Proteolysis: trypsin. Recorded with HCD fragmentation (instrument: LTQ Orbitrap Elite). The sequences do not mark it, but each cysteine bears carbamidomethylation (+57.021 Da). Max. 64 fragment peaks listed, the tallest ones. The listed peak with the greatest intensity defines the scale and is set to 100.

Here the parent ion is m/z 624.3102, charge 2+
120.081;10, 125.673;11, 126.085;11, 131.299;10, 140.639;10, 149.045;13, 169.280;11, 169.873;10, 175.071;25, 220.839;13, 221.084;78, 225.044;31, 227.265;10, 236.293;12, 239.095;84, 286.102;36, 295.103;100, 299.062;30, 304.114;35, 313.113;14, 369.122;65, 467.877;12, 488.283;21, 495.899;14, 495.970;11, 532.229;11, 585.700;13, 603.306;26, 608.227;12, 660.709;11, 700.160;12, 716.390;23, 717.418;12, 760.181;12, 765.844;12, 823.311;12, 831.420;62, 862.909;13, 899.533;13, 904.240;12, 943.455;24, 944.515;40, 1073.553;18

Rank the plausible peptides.
SSELDIDQNVK 0.99

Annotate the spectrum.
* 175.071 = b2
* 286.102 = b3-H2O
* 304.114 = b3
* 488.283 = y4
* 532.229 = b5
* 603.306 = y5
* 716.390 = y6
* 831.420 = y7
* 944.515 = y8
* 1073.553 = y9

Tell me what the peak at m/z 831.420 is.
At m/z 831.420 the ion is y7, which denotes the last 7 residues (DIDQNVK), charge 1+.

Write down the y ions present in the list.
y4, y5, y6, y7, y8 and y9.